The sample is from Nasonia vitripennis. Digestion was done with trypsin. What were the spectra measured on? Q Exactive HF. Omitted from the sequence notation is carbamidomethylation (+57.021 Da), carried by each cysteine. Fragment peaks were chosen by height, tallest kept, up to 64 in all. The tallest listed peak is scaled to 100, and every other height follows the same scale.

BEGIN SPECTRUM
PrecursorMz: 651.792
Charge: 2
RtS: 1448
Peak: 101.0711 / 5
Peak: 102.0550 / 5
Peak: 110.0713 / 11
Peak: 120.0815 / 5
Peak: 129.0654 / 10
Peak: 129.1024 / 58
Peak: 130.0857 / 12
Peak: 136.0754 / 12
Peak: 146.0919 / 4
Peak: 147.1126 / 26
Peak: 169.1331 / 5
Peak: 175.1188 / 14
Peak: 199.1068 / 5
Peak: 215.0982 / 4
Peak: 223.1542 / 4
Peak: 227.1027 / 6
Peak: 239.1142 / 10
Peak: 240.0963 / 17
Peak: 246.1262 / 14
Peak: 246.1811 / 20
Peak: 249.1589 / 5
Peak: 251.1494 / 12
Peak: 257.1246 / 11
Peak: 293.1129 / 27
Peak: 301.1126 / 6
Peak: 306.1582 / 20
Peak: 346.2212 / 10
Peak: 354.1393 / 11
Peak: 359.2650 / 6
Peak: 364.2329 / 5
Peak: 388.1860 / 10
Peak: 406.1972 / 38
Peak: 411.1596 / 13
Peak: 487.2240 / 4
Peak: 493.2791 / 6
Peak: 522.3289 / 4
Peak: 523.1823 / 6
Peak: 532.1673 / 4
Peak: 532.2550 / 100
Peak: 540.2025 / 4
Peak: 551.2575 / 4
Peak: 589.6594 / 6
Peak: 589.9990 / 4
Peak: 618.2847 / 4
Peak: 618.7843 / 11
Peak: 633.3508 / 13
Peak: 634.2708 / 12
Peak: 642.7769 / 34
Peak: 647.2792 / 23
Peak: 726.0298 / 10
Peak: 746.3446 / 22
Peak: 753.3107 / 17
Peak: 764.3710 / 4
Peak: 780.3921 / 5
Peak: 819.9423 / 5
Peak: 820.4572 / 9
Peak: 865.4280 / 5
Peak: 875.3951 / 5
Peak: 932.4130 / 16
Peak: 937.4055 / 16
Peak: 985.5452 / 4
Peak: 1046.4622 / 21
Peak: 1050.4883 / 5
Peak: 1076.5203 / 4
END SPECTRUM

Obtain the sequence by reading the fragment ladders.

The uncharged mass of the precursor at m/z 651.792 (2+) is 1301.569 Da.

Take water plus a proton (19.018) as the start and read the y series from the C-terminus:
y1 175.1188: +156.1010 = R
y2 306.1582: +131.0394 = M
y4 532.2550: +226.0968 = a gap consistent with E + P
y5 647.2792: +115.0242 = D
y6 746.3446: +99.0654 = V
y7 875.3951: +129.0505 = E
y8 932.4130: +57.0179 = G
y9 1046.4622: +114.0492 = N
Difference between MH+ and the last y ion: 256.11 = maybe Q + Q

Result: [gap 256.11]NGEVD[gap 226.0968]MR, incomplete where a mass is shown.

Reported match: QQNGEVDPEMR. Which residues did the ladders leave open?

QQ accounts for the 256.11 gap (calc. 256.117).
PE accounts for the 226.0968 gap (calc. 226.095).
Whole peptide: calculated 1301.567 Da, measured 1301.569.

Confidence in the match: firm, 99%
What each peak is: y4 532.26 | prec-H2O++ 642.78 | y5 647.28 | y6 746.34 | y9 1046.46 | y2 306.16 | b2-NH3 240.10 | b7-H2O 753.31 | y8 932.41 | y1 175.12 | b4-NH3 411.16 | b2 257.12 | b3-NH3 354.14 | b2-H2O 239.11 | internal PE 227.10 | internal NGE 301.11 | immonium E 102.06 | internal PE-CO 199.11 | a1 101.07 | y7 875.40 | b5-NH3 540.20